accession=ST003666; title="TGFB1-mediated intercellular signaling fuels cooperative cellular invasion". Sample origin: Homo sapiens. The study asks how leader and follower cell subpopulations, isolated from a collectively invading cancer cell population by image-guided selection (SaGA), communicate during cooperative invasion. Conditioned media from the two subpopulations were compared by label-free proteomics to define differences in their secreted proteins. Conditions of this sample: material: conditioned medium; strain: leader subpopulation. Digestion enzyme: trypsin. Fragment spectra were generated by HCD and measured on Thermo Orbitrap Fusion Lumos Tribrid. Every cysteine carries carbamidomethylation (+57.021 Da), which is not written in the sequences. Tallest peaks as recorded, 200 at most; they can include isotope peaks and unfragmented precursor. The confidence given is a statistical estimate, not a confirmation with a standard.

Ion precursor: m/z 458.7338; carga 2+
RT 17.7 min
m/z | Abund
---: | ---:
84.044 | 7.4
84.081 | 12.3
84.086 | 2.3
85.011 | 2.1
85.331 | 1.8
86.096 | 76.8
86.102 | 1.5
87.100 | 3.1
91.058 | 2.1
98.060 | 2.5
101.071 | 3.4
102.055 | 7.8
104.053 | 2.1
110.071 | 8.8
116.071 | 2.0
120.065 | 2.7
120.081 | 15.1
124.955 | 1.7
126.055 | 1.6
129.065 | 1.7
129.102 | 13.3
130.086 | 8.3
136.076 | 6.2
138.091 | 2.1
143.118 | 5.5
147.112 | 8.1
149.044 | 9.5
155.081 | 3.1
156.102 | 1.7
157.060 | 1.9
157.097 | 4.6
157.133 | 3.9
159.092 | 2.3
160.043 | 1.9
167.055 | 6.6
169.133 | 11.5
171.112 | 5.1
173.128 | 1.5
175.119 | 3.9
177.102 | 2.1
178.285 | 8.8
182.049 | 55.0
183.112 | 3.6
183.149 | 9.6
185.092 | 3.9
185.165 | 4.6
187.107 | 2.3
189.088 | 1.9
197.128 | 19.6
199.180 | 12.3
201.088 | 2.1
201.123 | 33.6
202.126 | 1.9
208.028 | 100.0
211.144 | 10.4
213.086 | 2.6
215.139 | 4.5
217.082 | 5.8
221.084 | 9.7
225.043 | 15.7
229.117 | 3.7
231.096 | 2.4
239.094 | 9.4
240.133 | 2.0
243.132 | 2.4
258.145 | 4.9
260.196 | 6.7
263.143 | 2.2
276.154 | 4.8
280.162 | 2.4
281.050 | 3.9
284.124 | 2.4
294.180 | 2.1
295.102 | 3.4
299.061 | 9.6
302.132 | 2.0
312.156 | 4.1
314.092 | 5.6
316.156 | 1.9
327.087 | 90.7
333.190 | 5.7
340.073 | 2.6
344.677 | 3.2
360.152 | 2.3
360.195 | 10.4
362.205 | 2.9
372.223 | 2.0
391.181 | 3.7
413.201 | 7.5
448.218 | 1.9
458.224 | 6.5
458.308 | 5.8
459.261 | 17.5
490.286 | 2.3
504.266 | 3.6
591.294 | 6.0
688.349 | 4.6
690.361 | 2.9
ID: LDPSEVEK (prob. 55%)
Fragment ions: 147.11 [y1], 276.15 [y2], 504.27 [y4], 591.29 [y5], 688.35 [y6], 344.68 [y6²⁺], 229.12 [b2], 413.20 [b4], 129.10 [y1-H2O], 130.09 [y1-NH3], 258.15 [y2-H2O], 201.12 [a2], 84.04 [E-H2O immonium], 84.08 [K-NH3 immonium], 86.10 [L/I immonium], 102.06 [E immonium], 87.10 [L/I immonium M+1], 202.13 [a2 M+1]